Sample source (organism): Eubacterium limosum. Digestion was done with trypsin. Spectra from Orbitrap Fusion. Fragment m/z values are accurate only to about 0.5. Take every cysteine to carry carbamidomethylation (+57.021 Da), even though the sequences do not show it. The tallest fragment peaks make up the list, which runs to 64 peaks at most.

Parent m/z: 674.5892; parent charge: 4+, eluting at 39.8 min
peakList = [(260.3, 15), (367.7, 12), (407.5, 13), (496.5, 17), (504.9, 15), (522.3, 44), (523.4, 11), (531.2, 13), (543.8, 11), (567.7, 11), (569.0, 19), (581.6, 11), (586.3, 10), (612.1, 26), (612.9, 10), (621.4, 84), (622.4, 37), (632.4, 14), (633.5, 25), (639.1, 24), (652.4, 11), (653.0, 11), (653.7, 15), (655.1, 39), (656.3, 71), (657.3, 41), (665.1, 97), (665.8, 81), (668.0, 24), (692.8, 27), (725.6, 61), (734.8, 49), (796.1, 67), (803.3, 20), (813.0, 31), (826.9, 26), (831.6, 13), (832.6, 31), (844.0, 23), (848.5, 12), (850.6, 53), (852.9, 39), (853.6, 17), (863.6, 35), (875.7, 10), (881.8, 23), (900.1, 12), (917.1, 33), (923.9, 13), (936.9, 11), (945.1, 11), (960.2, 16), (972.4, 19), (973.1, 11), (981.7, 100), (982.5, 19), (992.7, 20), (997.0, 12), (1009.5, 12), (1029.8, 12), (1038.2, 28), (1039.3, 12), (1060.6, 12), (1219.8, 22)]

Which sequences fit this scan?
VTFANVAGADEEKEELEEIVDFLK
Assignment confidence: secure
Lower-ranked matches: none found

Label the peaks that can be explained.
y2 at 260.3, y3 at 407.5, y4 at 522.3, y4+i at 523.4, y5 at 621.4, y5+i at 622.4, b6 at 632.4, y17^3 at 665.1, y6 at 734.8, b15^2 at 796.1, b9 at 831.6, y22^3 at 832.6, b16^2 at 852.9, y7 at 863.6, y14^2 at 875.7, b17^2 at 917.1, b18^2 at 981.7, y8 at 992.7, y17^2 at 997.0, b19^2 at 1038.2

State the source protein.
ATP-dependent zinc metalloprotease FtsH (ftsH, A0AAC9QTL7), residues 161 to 184.

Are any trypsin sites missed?
1 missed: after K13.

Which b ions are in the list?
b6, b9, b15, b16, b17, b18 and b19.